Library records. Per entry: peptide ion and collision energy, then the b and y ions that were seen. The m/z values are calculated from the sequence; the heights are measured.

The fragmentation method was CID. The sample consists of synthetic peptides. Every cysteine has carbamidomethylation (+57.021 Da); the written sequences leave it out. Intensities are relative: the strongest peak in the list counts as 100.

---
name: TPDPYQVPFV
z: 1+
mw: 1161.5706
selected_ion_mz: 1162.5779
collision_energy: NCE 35
mz: [362.207, 411.187, 461.276, 574.251, 589.334, 702.309, 752.398, 801.378, 849.451, 898.430, 964.477, 1045.499, 1061.530]
rel_int: [1.3, 0.4, 1.9, 2.6, 14.5, 12.0, 0.1, 100.0, 8.2, 1.6, 0.8, 8.5, 0.6]
ion: ["y3", "b4", "y4", "b5", "y5", "b6", "y6", "b7", "y7", "b8", "y8", "b9", "y9"]

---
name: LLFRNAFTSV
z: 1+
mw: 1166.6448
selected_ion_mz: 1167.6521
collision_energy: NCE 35
mz: [374.244, 453.234, 524.271, 530.345, 638.314, 644.388, 715.425, 794.416, 862.493, 941.484, 963.541, 1050.573, 1054.568]
rel_int: [4.8, 2.4, 1.4, 94.8, 6.6, 65.0, 40.1, 22.7, 35.6, 36.7, 39.9, 100.0, 11.2]
ion: ["b3", "y4", "y5", "b4", "y6", "b5", "b6", "y7", "b7", "y8", "b8", "b9", "y9"]

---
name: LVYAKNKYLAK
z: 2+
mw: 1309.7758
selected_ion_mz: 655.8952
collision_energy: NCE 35
mz: [213.160, 218.150, 288.181, 331.234, 345.203, 368.721, 376.223, 409.250, 432.769, 447.260, 468.287, 490.782, 494.297, 547.324, 549.819, 575.355, 582.842, 599.353, 622.392, 689.398, 736.435, 817.493, 864.530, 935.567, 980.556, 1093.641, 1098.631, 1164.678, 1197.699]
rel_int: [5.5, 6.2, 0.1, 7.2, 0.1, 0.7, 9.7, 0.7, 2.7, 7.1, 8.8, 1.7, 10.3, 1.0, 100.0, 2.9, 5.7, 18.2, 7.0, 2.8, 26.2, 4.4, 18.6, 15.0, 4.8, 14.9, 22.2, 19.2, 0.4]
ion: ["b2", "y2", "b5 2+", "y3", "b6 2+", "y6 2+", "b3", "b7 2+", "y7 2+", "b4", "y8 2+", "b8 2+", "y4", "b9 2+", "y9 2+", "b5", "b10 2+", "y10 2+", "y5", "b6", "y6", "b7", "y7", "y8", "b8", "b9", "y9", "b10", "y10"]

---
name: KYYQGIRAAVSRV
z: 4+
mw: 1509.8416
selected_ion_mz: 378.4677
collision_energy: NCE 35
mz: [118.086, 181.113, 228.118, 230.648, 266.166, 274.187, 291.187, 292.147, 292.166, 310.194, 320.658, 327.515, 351.194, 352.881, 361.219, 384.217, 407.235, 413.228, 436.277, 455.229, 455.251, 460.288, 461.589, 464.788, 465.261, 490.769, 526.288, 531.325, 575.822, 583.287, 602.362, 610.349, 619.338, 640.309, 697.389, 758.463, 871.547, 909.494]
rel_int: [1.1, 1.2, 0.3, 3.7, 0.6, 1.3, 2.2, 25.6, 25.6, 3.3, 4.9, 1.9, 6.4, 2.7, 28.4, 0.6, 2.3, 0.5, 8.3, 8.1, 8.1, 4.8, 1.6, 100.0, 100.0, 2.0, 28.8, 0.4, 1.6, 1.4, 0.2, 0.2, 0.1, 3.9, 0.1, 0.1, 0.1, 0.1]
ion: ["y1", "y3 2+", "b3 2+", "y4 2+", "y5 2+", "y2", "y8 3+", "b4 2+", "b2", "y9 3+", "b5 2+", "b8 3+", "b9 3+", "y10 3+", "y3", "b10 3+", "y11 3+", "b11 3+", "y8 2+", "b3", "b7 2+", "y4", "y12 3+", "y9 2+", "b12 3+", "b8 2+", "b9 2+", "y5", "b10 2+", "b4", "y6", "y11 2+", "b11 2+", "b5", "b12 2+", "y7", "y8", "b7"]

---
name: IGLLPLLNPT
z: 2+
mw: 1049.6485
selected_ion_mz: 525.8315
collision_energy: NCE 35
mz: [171.113, 217.118, 284.197, 331.161, 397.281, 444.245, 494.334, 557.329, 607.418, 654.382, 720.502, 767.466, 834.545, 880.550, 931.598, 937.572]
rel_int: [1.8, 7.2, 30.9, 24.7, 100.0, 5.6, 10.3, 3.3, 10.1, 92.7, 45.5, 8.5, 14.1, 1.3, 0.1, 0.9]
ion: ["b2", "y2", "b3", "y3", "b4", "y4", "b5", "y5", "b6", "y6", "b7", "y7", "b8", "y8", "b9", "y9"]

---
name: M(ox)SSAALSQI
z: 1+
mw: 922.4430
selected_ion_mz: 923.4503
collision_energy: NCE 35
mz: [322.107, 347.193, 393.144, 460.277, 464.181, 531.314, 577.265, 602.351, 664.297, 689.383, 776.415, 792.356]
rel_int: [0.5, 4.3, 2.8, 10.8, 17.1, 17.3, 55.2, 10.3, 39.2, 10.0, 1.3, 100.0]
ion: ["b3", "y3", "b4", "y4", "b5", "y5", "b6", "y6", "b7", "y7", "y8", "b8"]